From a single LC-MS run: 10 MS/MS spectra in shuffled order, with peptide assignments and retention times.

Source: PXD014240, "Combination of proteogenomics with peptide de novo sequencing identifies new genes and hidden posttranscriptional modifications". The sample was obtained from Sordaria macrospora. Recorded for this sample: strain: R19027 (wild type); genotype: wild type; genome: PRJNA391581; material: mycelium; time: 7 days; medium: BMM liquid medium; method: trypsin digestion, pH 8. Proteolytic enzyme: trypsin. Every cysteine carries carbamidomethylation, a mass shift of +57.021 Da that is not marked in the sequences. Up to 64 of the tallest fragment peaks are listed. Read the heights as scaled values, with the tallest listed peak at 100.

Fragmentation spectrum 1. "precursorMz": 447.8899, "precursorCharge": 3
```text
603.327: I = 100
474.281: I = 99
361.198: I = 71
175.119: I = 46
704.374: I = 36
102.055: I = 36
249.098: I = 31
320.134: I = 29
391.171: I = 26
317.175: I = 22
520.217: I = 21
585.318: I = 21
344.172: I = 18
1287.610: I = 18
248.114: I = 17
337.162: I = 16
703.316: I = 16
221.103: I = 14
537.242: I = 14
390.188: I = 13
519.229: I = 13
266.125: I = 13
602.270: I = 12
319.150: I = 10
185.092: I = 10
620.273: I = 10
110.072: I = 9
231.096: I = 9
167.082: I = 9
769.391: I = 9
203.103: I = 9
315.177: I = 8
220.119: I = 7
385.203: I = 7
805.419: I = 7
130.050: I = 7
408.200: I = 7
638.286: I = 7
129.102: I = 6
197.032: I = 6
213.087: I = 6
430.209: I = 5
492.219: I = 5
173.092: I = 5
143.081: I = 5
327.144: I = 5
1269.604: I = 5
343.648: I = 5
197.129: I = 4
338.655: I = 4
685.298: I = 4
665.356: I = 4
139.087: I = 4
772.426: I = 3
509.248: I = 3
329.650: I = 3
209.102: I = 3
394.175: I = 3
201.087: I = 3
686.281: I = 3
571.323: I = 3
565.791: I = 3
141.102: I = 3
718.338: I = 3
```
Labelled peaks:
mz,ion
102.055,E immonium
110.072,H immonium
143.081,int. AA
173.092,int. AE-CO
175.119,y1
185.092,int. TT-H2O
201.087,int. AE
203.103,int. TT
209.102,int. HA
213.087,int. ET-H2O
231.096,int. ET
248.114,b2-H2O
249.098,b2-NH3
266.125,b2
319.150,b3-H2O
320.134,b3-NH3
337.162,b3
344.172,y2-NH3
361.198,y2
390.188,b4-H2O
391.171,b4-NH3
408.200,b4
474.281,y3
509.248,a5
519.229,b5-H2O
520.217,b5-NH3
537.242,b5
585.318,y4-H2O
603.327,y4
620.273,b6-H2O
638.286,b6
704.374,y5
805.419,y6
Best match: QHAAETTELWR (confidence 0.99)
Retention time: 21.2 min

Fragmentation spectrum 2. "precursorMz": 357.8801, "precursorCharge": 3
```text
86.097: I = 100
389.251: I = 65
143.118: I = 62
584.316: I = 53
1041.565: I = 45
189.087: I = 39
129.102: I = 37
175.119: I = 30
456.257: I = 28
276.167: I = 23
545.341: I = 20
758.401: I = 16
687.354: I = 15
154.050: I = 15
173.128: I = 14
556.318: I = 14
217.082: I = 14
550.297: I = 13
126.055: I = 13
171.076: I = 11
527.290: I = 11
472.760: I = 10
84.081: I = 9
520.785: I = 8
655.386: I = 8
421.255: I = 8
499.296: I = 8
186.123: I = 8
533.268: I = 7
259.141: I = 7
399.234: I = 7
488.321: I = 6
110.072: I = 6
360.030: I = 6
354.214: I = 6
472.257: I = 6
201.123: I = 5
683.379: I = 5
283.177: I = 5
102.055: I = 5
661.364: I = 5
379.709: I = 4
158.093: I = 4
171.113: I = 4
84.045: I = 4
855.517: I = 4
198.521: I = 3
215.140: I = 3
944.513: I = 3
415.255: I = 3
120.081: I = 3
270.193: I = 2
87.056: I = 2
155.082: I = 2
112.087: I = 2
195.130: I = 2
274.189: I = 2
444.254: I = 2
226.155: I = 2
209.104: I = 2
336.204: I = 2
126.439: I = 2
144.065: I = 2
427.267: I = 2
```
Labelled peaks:
mz,ion
84.045,E-H2O immonium
86.097,L/I immonium
102.055,E immonium
112.087,R-NH3 immonium
158.093,y1-NH3
175.119,y1
186.123,y3-H2O^2+
195.130,y3^2+
215.140,int. IT
259.141,y2-NH3
270.193,b2
276.167,y2
389.251,y3
399.234,b3
456.257,b4
488.321,y4
499.296,a5
527.290,b5
545.341,y5
556.318,a6
584.316,b6
655.386,y7-H2O
683.379,b7
Best match: RLEGAGVITR (confidence 0.99)
Retention time: 13.9 min

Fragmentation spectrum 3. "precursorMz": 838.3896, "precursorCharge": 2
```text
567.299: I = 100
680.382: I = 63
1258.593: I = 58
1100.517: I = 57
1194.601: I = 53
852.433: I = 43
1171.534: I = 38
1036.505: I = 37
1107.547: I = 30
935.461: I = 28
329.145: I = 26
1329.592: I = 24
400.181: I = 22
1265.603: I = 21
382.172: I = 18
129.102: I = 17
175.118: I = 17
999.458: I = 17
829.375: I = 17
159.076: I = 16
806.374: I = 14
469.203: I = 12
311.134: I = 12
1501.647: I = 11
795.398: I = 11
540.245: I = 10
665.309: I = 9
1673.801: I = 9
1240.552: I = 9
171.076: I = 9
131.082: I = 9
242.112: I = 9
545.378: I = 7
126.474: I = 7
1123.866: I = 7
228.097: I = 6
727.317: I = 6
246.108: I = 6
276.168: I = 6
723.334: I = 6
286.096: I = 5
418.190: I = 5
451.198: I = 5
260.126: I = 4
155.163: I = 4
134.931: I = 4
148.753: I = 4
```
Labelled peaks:
mz,ion
131.082,a2
159.076,b2
175.118,y1
228.097,b3-H2O
242.112,int. AST-H2O
246.108,b3
260.126,int. AST
276.168,y2
329.145,b4-H2O
400.181,b5-H2O
418.190,b5
567.299,y5
665.309,y13^2+
680.382,y6
795.398,y7
829.375,p-H2O^2+
852.433,y8
935.461,y9-CH4SO
999.458,y9
1100.517,y10
1107.547,y11-CH4SO
1171.534,y11
1240.552,y12-H2O
1258.593,y12
1501.647,b16
Best match: SASTASATM(+15.99)GDLPGHTR (confidence 0.99)
Retention time: 11.2 min

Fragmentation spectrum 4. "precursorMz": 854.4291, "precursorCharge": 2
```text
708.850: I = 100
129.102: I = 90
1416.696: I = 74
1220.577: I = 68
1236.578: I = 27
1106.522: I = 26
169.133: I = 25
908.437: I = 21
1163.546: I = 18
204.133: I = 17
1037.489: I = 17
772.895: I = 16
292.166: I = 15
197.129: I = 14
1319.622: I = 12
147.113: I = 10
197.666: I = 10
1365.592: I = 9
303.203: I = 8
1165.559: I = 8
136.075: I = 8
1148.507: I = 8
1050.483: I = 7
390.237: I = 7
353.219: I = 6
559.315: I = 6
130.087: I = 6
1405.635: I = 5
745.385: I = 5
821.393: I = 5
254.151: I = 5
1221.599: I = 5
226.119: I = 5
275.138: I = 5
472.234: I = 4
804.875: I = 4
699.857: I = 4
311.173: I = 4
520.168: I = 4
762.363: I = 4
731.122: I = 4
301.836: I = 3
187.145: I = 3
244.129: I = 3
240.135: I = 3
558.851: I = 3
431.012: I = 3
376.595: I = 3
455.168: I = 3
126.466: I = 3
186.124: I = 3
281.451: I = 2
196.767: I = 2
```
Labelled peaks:
mz,ion
129.102,y1-H2O
130.087,y1-NH3
136.075,Y immonium
147.113,y1
169.133,int. PV-CO
186.124,y2-H2O
197.129,int. PV
204.133,y2
226.119,int. SVG-H2O
244.129,int. SVG
254.151,int. PVG
275.138,b2-NH3
292.166,b2
303.203,y3
311.173,int. PVGG
390.237,y4
699.857,y15-H2O^2+
708.850,y15^2+
772.895,y16^2+
821.393,y8
908.437,y9
1106.522,y11
1163.546,y12
1220.577,y13
1319.622,y14
1405.635,b14
1416.696,y15
Best match: YKPVGGPTSNTSESVGK (confidence 0.99)
Likely interfering peptide: VDKEAQEYADQQGVK (2+, m/z 854.41): y5 559.315, y7 745.385, y9 1037.489, y11 1236.578
Retention time: 12.4 min

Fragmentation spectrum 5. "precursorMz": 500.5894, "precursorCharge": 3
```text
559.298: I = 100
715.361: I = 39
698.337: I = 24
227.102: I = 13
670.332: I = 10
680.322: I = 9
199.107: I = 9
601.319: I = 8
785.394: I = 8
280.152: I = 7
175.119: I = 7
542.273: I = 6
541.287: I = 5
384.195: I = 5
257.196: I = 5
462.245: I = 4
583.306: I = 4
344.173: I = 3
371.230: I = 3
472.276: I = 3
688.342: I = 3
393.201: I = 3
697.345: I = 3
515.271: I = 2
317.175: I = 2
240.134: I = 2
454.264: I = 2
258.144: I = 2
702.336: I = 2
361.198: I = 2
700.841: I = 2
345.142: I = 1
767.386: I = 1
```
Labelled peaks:
mz,ion
175.119,y1
199.107,int. PT
227.102,int. PE
240.134,b2-H2O
258.144,b2
280.152,y4^2+
344.173,y2-NH3
345.142,int. TEN
361.198,y2
371.230,b3
384.195,y6-H2O^2+
393.201,y6^2+
454.264,b4-H2O
462.245,y3
472.276,b4
541.287,y4-H2O
542.273,y4-NH3
559.298,y4
583.306,b5-H2O
601.319,b5
670.332,y5-H2O
688.342,y5
697.345,b6-H2O
698.337,b6-NH3
715.361,b6
767.386,y6-H2O
785.394,y6
Best match: KELTENPEPTWR (confidence 0.99)
Retention time: 24.6 min

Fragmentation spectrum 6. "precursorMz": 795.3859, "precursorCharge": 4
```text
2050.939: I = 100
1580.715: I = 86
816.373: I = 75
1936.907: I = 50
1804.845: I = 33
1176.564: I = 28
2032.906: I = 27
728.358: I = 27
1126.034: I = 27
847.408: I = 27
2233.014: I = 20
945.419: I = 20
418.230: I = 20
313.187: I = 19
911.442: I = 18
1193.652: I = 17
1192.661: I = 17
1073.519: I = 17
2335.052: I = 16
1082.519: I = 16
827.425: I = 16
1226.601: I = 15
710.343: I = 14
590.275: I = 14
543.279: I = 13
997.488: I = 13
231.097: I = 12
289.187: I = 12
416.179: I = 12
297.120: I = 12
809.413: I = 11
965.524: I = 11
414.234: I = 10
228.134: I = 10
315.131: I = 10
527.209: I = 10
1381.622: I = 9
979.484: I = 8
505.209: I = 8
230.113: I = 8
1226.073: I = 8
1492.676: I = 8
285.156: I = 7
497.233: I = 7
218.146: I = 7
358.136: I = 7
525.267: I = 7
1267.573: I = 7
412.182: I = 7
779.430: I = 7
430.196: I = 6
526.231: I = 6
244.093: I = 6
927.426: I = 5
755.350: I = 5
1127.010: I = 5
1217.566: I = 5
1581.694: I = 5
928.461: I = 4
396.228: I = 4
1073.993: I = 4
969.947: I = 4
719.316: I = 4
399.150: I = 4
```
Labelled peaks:
mz,ion
218.146,y2
228.134,int. QV
230.113,int. QT
231.097,int. TE
244.093,int. DQ
285.156,int. GQV
289.187,y3
297.120,int. EGQ-H2O
313.187,b3
315.131,int. EGQ
358.136,int. NDQ
396.228,b4-H2O
399.150,int. PEGD
414.234,b4
416.179,int. QTEG
418.230,y4
430.196,int. AQTE
525.267,b5-H2O
543.279,b5
590.275,y6
710.343,b7-H2O
719.316,y7
728.358,b7
755.350,y14^2+
809.413,b8-H2O
816.373,y8
827.425,b8
847.408,y16^2+
911.442,y17^2+
928.461,b9
945.419,y9
997.488,b10-H2O
1073.519,y10
1073.993,y20-NH3^2+
1082.519,y20^2+
1126.034,y21^2+
1176.564,y22^2+
1217.566,y23-NH3^2+
1226.073,y23^2+
1267.573,y12
1381.622,y13
1492.676,y14-NH3
1580.715,y15
1804.845,y17-NH3
1936.907,y18
2032.906,y19-H2O
2050.939,y19
2233.014,y21-H2O
2335.052,y22-NH3
Best match: LAQTEGQVTSLNDQLAQNGHKEPEGDEAAK (confidence 0.99)
Retention time: 32.2 min

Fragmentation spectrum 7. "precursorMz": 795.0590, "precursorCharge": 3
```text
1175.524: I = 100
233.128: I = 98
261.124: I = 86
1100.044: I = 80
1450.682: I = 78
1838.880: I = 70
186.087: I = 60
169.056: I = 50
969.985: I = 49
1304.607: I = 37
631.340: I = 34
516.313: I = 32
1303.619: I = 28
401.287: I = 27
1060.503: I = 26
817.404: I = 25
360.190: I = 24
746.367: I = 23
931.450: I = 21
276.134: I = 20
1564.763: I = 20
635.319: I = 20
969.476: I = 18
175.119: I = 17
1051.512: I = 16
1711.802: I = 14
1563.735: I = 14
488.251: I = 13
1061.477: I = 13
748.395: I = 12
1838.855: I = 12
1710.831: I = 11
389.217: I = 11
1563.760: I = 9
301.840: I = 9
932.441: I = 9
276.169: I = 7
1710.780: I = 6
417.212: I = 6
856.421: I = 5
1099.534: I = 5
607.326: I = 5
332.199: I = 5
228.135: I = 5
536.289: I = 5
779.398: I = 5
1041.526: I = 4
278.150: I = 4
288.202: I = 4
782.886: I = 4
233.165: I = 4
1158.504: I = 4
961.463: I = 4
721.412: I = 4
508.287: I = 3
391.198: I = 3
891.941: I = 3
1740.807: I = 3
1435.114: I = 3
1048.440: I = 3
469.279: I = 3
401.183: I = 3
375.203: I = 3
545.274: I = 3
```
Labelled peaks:
mz,ion
175.119,y1
186.087,b2
228.135,int. VGA
233.128,int. PY-CO
261.124,int. PY
276.134,int. GAF
276.169,int. FK
288.202,y2
332.199,int. AFL
360.190,int. PYV
375.203,int. VGAF
389.217,int. GAFL
391.198,int. FKD
401.287,y3
417.212,int. PYVG
488.251,int. QPYV
516.313,y4
545.274,b5
631.340,y5
635.319,int. PYVGAF
746.367,y6
817.404,y7
931.450,y8
969.476,y17^2+
1060.503,y9
1099.534,y19^2+
1158.504,y10-NH3
1175.524,y10
1303.619,y11
1450.682,y12
1563.760,y13
1710.831,y14
1838.880,y16
Best match: GQPYVGAFLFKDENADDDIIR (confidence 0.99)
Retention time: 71.0 min

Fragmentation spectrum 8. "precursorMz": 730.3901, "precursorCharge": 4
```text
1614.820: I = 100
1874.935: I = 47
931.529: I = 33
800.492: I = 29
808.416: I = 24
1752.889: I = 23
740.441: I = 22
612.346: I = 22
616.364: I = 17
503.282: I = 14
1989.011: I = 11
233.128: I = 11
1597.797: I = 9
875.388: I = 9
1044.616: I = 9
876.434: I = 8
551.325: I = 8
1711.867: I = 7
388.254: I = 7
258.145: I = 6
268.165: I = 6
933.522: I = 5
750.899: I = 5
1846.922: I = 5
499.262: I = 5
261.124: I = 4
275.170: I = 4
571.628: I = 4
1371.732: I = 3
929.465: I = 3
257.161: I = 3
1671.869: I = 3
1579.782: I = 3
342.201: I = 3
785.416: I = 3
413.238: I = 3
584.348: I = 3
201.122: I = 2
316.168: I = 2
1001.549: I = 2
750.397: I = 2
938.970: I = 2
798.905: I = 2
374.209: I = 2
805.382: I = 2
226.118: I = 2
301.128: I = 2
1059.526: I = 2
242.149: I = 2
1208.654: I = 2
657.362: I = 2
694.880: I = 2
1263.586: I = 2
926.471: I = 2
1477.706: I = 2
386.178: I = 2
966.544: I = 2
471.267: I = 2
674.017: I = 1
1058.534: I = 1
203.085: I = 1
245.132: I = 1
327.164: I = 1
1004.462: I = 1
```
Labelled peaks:
mz,ion
203.085,int. MA
226.118,int. PQ
233.128,int. PY-CO
242.149,int. LQ
245.132,int. LM
257.161,y2-H2O
258.145,y2-NH3
261.124,int. PY
275.170,y2
316.168,int. LMA
327.164,int. PQT
342.201,int. LLD
374.209,int. PYL
386.178,b3
388.254,y3
413.238,int. ALLD
471.267,a4
499.262,b4
503.282,y4
584.348,a5
612.346,b5
616.364,y5
740.441,b6
750.397,b13^2+
798.905,b14-H2O^2+
800.492,y7
929.465,b16-NH3^2+
931.529,y8
1044.616,y9
1208.654,b21^2+
1371.732,b12
1597.797,b14-NH3
1614.820,b14
1711.867,b15
1874.935,b16
Best match: RDNILKPQTFGTQDPYLMALLDLQK (confidence 0.99)
Retention time: 84.3 min

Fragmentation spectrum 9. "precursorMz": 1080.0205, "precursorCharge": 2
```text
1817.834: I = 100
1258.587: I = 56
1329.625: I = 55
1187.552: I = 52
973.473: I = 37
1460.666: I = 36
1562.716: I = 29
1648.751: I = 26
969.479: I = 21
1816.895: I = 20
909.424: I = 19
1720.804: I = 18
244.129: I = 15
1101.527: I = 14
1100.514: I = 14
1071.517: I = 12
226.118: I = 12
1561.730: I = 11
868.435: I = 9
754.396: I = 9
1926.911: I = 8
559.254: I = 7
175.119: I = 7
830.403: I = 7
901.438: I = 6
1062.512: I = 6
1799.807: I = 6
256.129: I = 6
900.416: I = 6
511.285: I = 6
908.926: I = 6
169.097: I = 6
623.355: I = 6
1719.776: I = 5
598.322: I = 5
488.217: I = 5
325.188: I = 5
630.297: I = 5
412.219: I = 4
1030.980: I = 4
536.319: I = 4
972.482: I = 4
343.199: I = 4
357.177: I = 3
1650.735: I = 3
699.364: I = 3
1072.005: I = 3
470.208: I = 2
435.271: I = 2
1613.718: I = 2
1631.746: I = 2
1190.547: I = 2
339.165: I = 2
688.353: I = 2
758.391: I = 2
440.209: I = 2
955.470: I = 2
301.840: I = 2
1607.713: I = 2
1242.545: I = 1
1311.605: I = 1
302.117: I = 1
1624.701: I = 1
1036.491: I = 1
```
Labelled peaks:
mz,ion
169.097,int. PA
175.119,y1
244.129,int. DK
256.129,int. PAS
325.188,b3-H2O
343.199,b3
357.177,int. PAST
412.219,int. DKPA
435.271,y3
488.217,int. PASTM
511.285,b5
536.319,y4
559.254,int. PASTMA
598.322,b6
623.355,y5
699.364,b7
754.396,y6
830.403,b8
868.435,y7
900.416,y17-NH3^2+
901.438,b9
908.926,y17^2+
955.470,b10-NH3
969.479,y8
972.482,b10
1071.517,p-NH3^2+
1100.514,y9
1101.527,y9 isotope
1187.552,y10
1190.547,b12
1258.587,y11
1311.605,y12-H2O
1329.625,y12
1460.666,y13
1561.730,y14
1631.746,y15-NH3
1648.751,y15
1719.776,y16
1799.807,y17-NH3
1926.911,y18-H2O
Best match: VDKPASTMAASMTNMSTFLR (confidence 0.99)
Retention time: 62.1 min

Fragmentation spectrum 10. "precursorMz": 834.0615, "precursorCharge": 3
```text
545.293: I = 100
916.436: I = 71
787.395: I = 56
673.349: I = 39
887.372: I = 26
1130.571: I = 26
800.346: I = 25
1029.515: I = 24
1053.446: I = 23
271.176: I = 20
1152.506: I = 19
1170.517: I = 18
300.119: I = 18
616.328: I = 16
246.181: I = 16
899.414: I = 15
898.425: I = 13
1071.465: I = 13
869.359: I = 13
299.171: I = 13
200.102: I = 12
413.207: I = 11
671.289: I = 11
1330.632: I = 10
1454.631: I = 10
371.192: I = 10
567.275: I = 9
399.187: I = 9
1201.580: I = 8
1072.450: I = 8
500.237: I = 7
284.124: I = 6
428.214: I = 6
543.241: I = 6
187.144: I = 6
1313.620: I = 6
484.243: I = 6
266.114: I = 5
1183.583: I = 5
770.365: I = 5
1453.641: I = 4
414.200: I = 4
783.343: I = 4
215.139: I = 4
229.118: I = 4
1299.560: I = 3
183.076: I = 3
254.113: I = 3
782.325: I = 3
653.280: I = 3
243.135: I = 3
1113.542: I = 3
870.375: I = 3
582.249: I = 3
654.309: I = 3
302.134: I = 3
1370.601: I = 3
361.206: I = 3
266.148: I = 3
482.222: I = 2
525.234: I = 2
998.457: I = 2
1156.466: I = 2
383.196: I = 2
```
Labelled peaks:
mz,ion
187.144,int. TL-CO
200.102,b3
215.139,int. TL
229.118,int. VE
243.135,int. LE
246.181,y2
271.176,a4
284.124,int. EAT-H2O
299.171,b4
300.119,int. PSD
302.134,int. EAT
361.206,y3
371.192,int. SPSV
399.187,int. PSDV
414.200,int. LENG
428.214,b5
484.243,int. PSVEA
525.234,b6-H2O
543.241,b6
545.293,y5
582.249,b7-H2O
616.328,y6
653.280,b8-H2O
671.289,b8
673.349,y7
770.365,y8-NH3
782.325,b9-H2O
787.395,y8
800.346,b9
869.359,b10-H2O
887.372,b10
898.425,y9-H2O
899.414,y9-NH3
916.436,y9
1029.515,y10
1053.446,b12-H2O
1071.465,b12
1113.542,y11-NH3
1130.571,y11
1152.506,b13-H2O
1170.517,b13
1183.583,y12-H2O
1299.560,b14
1313.620,y13-NH3
1330.632,y13
1370.601,b15
1453.641,b16-H2O
Best match: AAGVEDGAESPSVEATLENGAPSDVK (confidence 0.99)
Retention time: 51.1 min